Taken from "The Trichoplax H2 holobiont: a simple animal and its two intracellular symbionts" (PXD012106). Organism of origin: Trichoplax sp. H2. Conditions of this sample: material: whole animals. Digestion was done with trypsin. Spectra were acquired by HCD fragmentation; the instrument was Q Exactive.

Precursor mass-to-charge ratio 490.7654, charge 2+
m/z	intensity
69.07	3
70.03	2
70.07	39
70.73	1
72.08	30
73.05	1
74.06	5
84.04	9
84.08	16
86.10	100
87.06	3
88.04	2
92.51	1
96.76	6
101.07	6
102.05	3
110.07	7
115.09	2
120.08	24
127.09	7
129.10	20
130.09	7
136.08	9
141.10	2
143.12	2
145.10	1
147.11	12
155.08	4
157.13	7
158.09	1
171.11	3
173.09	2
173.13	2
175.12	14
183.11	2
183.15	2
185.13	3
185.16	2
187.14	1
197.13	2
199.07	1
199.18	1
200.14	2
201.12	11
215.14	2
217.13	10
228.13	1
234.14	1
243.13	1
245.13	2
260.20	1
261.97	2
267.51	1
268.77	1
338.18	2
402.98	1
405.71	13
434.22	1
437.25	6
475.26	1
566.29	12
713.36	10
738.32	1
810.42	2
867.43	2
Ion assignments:
70.07 imm P
72.08 imm V
84.04 imm E-H2O
86.10 imm L/I
102.05 imm E
120.08 imm F
127.09 internal-GP-CO
136.08 imm Y
143.12 a2
155.08 internal-GP
158.09 y1-NH3
171.11 b2
175.12 y1
217.13 internal-PF-CO
245.13 internal-PF
338.18 y2
405.71 y6++
434.22 y7++
437.25 y3
566.29 y4
713.36 y5
810.42 y6
867.43 y7
Potential peptides:
* IGPFEVYR (99%)
Modifications: none
Elemental formula: C47H69N11O12
Mass error: +3.6 ppm
Bond coverage: 7 of 7
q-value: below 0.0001
Protein: G-protein coupled receptors family 2 profile 2 domain-containing protein (TRIADDRAFT_57516, B3RZN3)
Residues: 108-115
Order not fixed by the main ion series: none